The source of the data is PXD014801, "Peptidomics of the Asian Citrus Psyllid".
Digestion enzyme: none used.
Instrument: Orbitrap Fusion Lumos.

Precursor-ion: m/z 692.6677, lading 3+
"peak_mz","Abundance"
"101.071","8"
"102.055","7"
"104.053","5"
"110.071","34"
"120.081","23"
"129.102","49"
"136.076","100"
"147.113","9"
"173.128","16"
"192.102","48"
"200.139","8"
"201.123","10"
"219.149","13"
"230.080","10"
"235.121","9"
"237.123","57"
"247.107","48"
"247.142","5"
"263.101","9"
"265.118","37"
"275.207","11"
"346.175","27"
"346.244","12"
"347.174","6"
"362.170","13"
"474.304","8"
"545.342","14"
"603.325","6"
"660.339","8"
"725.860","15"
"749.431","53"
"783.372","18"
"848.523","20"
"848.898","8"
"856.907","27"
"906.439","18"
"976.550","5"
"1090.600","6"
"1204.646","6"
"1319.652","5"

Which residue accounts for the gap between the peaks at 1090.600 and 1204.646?
The residue matching the gap of 114.046 is asparagine (N), residue mass 114.043.

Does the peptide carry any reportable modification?
None.

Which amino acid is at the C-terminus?
That is lysine (K).

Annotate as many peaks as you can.
147.11  y(1)
275.21  y(2)
346.24  y(3)
474.30  y(4)
545.34  y(5)
749.43  y(7)
976.55  y(9)
1090.60  y(10)
1204.65  y(11)
660.34  y(12)++
725.86  y(13)++
783.37  y(14)++
856.91  y(15)++
906.44  y(16)++
265.12  b(2)
129.10  y(1)-H2O
247.11  b(2)-H2O
346.18  b(3)-H2O
237.12  a(2)
173.13  internal-TV-CO
200.14  internal-AK
201.12  internal-TV
219.15  internal-VF-CO
247.14  internal-VF
263.10  internal-FD
362.17  internal-VFD
101.07  imm. Q
104.05  imm. M
120.08  imm. F
136.08  imm. Y

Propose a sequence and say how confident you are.
YTVFDMDNNQVGFAQAKK [confident]

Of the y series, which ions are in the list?
y1, y2, y3, y4, y5, y7, y9, y10, y11, y12, y13, y14, y15 and y16.

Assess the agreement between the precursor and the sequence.
m/z (calc) = 692.6667; error = +1.5 ppm.